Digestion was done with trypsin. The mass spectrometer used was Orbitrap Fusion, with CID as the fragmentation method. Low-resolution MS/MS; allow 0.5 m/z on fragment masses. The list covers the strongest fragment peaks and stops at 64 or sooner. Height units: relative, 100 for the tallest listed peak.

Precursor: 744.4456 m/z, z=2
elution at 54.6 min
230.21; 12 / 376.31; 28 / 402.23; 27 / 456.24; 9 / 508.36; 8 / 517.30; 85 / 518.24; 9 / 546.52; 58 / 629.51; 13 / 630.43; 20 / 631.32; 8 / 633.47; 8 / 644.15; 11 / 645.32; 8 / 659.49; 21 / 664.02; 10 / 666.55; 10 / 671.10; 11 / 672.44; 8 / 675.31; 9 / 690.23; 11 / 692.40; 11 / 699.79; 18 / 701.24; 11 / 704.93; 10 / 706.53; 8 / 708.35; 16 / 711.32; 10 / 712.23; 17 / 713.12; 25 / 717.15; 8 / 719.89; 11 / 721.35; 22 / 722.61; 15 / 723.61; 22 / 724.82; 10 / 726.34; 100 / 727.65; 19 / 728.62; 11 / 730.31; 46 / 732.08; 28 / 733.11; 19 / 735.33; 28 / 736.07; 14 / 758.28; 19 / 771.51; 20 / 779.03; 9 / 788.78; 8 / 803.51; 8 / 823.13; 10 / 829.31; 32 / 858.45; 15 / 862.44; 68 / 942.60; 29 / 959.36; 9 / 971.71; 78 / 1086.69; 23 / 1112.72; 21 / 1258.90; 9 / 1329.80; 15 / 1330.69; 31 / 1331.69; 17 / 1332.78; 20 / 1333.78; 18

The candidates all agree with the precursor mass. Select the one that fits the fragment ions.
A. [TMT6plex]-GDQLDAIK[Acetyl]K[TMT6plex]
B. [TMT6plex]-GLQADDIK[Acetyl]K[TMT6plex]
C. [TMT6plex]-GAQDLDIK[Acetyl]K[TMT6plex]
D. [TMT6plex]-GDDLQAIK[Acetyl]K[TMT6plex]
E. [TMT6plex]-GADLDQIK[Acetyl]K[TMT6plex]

D: [TMT6plex]-GDDLQAIK[Acetyl]K[TMT6plex].

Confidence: 99%
Peaks accounted for: 517.30 is b3, 971.71 is y6, 546.52 is y2, 730.31 is y4, 829.31 is b6, 942.60 is b7, 735.33 is precursor-H2O++, 376.31 is y1, 402.23 is b2, 1086.69 is y7, 659.49 is y3, 1112.72 is b8, 630.43 is b4, 758.28 is b5, 858.45 is y5, 518.24 is b3 isotope, 631.32 is b4 isotope